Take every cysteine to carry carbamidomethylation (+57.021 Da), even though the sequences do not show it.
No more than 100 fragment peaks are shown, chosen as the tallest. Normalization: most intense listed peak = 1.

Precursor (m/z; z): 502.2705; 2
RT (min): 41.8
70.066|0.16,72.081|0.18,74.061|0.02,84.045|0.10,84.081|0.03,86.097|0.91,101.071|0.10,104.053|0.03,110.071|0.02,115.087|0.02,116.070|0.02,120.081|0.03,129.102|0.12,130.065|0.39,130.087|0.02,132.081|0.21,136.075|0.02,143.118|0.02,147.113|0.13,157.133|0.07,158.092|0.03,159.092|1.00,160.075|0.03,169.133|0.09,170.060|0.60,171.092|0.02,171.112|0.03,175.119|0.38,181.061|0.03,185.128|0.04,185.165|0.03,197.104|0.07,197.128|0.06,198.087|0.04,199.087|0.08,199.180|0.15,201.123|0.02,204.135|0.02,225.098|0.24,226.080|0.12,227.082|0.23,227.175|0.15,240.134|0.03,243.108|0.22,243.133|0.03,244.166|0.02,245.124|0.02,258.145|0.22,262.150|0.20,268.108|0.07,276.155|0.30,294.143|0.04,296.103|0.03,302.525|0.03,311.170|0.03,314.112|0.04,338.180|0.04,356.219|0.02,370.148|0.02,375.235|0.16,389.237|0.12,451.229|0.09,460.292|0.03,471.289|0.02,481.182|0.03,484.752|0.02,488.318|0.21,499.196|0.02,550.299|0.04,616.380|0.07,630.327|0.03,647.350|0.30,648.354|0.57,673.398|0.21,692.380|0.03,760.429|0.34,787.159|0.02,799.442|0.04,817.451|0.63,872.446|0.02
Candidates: {"WGSGQLLSR": "99%"}
Molecular formula: C44H70N14O13 | Mass error: +1.8 ppm | Bond coverage: 8 of 8 | Neutral mass: 1002.526 Da | Order not fixed by the main ion series: none
Peak labels:
immonium Q-NH3 84.05
immonium L/I 86.10
immonium Q 101.07
y1-NH3 158.09
immonium W 159.09
y1 175.12
LL-CO internal 199.18
LS internal 201.12
LL internal 227.18
y2-NH3 245.12
y2 262.15
b4-H2O 370.15
y3 375.24
y4-NH3 471.29
y4 488.32
b5-NH3 499.20
y5 616.38
y6 673.40
y7 760.43
y8-H2O 799.44
y8 817.45

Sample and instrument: This one is from Microbacterium sp. The study examines the proteome of Microbacterium sp. HG3 exposed to 10 µM uranyl nitrate compared with unexposed control cultures. Samples were taken 30 min, 4 h and 24 h after exposure, and spectra were searched against a protein database derived from the strain's complete genome. Conditions of this sample: strain: HG3. Cleavage enzyme: trypsin. What were the spectra measured on? Q Exactive HF.